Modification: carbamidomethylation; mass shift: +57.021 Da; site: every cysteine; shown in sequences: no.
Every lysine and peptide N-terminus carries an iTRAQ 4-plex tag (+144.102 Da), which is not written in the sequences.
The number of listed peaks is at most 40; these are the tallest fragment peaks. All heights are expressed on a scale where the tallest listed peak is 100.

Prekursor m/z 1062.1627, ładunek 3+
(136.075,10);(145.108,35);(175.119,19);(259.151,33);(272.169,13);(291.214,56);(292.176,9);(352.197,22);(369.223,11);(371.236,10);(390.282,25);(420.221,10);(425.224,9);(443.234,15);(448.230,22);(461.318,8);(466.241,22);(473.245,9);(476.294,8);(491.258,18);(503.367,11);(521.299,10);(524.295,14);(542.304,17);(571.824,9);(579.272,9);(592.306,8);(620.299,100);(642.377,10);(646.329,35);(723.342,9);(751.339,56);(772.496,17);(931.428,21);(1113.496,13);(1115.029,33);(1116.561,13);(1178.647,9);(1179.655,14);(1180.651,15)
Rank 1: FSSMPFDPMERPTSQADLELDYNPPR (90%)
Chemical formula: C137[13C]3H210N35[15N]O45S2; Share of listed intensity explained: 32%; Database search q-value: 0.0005; Protein: Protein chibby homolog 2 (Cby2, Q32MG2); Taxon: Mus musculus
Matched peaks: 136.075 imm. Y | 145.108 cleaved tag | 175.119 y1 | 272.169 y2 | 292.176 b1 | 352.197 y3-NH3 | 369.223 y3 | 448.230 b3-H2O | 466.241 b3 | 579.272 b4-H2O | 646.329 y5 | 1115.029 y19^2+ | 1116.561 y9

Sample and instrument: Taxonomy: Mus musculus. Sample details: material: sperm; itraq mix: Cmtm4 knockout and wild type. The sample was digested using trypsin. The spectra were recorded on Q Exactive.